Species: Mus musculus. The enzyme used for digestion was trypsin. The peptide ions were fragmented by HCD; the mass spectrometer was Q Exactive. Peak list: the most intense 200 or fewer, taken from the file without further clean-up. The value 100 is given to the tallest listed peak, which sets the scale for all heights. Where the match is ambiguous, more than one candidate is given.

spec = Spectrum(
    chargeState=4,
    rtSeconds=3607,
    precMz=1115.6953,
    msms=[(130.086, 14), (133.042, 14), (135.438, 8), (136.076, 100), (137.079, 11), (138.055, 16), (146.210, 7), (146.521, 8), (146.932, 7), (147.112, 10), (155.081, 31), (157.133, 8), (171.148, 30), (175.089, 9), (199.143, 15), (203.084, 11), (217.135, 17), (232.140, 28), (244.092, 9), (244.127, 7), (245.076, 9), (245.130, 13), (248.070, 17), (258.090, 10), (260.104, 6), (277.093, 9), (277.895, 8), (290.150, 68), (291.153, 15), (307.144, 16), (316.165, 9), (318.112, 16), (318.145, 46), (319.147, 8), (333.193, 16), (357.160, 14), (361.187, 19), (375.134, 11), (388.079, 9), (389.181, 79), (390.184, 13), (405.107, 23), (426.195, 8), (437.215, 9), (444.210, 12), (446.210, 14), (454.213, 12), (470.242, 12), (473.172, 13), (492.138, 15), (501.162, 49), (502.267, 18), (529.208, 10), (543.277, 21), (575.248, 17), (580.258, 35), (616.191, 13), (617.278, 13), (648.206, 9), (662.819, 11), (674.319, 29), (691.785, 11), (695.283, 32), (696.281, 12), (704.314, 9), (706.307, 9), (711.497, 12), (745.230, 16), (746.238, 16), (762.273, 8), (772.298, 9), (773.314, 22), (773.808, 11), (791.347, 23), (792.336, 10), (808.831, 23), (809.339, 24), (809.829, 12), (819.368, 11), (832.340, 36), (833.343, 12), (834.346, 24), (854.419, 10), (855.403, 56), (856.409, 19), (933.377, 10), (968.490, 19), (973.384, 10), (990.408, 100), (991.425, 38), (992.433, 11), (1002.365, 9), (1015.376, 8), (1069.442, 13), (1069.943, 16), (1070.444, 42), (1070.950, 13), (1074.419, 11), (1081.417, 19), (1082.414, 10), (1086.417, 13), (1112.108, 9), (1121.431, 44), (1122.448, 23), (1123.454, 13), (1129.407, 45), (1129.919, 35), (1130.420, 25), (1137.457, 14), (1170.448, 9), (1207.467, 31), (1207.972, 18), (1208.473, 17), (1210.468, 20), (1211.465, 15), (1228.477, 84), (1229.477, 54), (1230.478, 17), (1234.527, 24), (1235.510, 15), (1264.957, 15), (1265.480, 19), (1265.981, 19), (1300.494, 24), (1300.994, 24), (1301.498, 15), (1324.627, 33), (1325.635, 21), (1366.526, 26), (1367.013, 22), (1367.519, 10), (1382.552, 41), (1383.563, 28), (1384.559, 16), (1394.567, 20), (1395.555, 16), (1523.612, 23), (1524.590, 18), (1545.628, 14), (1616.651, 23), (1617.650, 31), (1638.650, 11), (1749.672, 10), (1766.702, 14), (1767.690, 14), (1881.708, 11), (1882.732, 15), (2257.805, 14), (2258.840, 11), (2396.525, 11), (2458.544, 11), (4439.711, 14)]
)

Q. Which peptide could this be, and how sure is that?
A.
1. VVGDTAMC[+57.0215]SC[+57.0215]FPGYAIMADGVSC[+57.0215]EDQDEC[+57.0215]LMGTHDC[+57.0215]SWK, 99%

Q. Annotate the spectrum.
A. 130.086 y1-NH3, 133.042 immonium C(cam), 136.076 immonium Y, 137.079 immonium Y iso1, 147.112 y1, 155.081 internal PG, 171.148 a2, 175.089 internal AM-CO, 199.143 b2, 203.084 internal AM, 217.135 internal FP-CO, 244.092 internal DQ, 244.127 internal GVS, 245.076 internal ED, 245.130 internal FP, 248.070 internal C[+57.0215]S, 316.165 y2-NH3, 318.112 internal MAD, 318.145 internal PGY, 319.147 internal PGY iso1, 333.193 y2, 375.134 internal MADG, 389.181 internal PGYA, 390.184 internal PGYA iso1, 405.107 internal C[+57.0215]ED, 492.138 internal SC[+57.0215]ED, 502.267 internal PGYAI, 543.277 b6, 580.258 y4, 674.319 b7, 695.283 y5, 696.281 y5 iso1, 832.340 y6, 833.343 y6 iso1, 834.346 b8, 933.377 y7, 973.384 y8-NH3, 990.408 y8, 1081.417 b10, 1082.414 b10 iso1, 1121.431 y9, 1129.407 y18²⁺, 1170.448 y19-NH3²⁺, 1207.467 y20²⁺, 1207.972 y20²⁺ iso1, 1208.473 y20²⁺ iso2, 1210.468 b11-H2O, 1211.465 b11-H2O iso1, 1228.477 b11, 1229.477 b11 iso1, 1230.478 b11 iso2, 1234.527 y10, 1264.957 y21²⁺, 1300.494 y22²⁺, 1300.994 y22²⁺ iso1, 1301.498 y22²⁺ iso2, 1382.552 b13, 1383.563 b13 iso1, 1384.559 b13 iso2, 1394.567 y11, 1523.612 y12, 1545.628 b14, 1616.651 b15, 1617.650 b15 iso1, 1638.650 y13, 1749.672 y14-NH3, 1766.702 y14, 1881.708 y15, 2257.805 y18

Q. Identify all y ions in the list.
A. y1, y2, y4, y5, y6, y7, y8, y9, y10, y11, y12, y13, y14, y15, y18, y20, y21 and y22.

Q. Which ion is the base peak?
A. The peak at m/z 990.408 is assigned to y8, which represents the last 8 residues (GTHDCSWK), charge 1+.

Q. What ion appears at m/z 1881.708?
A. Peak at m/z 1881.708, assigned y15: the last 15 residues (DQDECLMGTHDCSWK), charge 1+.